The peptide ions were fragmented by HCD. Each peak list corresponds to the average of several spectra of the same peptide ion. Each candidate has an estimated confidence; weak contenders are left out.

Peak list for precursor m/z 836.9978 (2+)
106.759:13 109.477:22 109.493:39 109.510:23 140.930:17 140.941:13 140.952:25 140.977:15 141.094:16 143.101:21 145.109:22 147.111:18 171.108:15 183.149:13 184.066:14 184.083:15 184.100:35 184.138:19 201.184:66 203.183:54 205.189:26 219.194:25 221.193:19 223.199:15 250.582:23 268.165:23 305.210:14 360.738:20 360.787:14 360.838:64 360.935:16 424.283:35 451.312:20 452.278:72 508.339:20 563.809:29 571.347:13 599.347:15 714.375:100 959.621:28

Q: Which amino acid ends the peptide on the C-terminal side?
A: Lysine, written K.

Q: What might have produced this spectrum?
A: (itraq8)-FFDPLGLAGK(itraq8)
Match confidence: 0.99

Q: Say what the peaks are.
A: 268.17 [int. PLG]; 305.21 [cleaved tag]; 424.28 [a1]; 451.31 [y1]; 452.28 [b1]; 508.34 [y2]; 571.35 [a2]; 599.35 [b2]; 714.38 [b3]; 959.62 [y7]

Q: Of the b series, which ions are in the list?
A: b1, b2 and b3.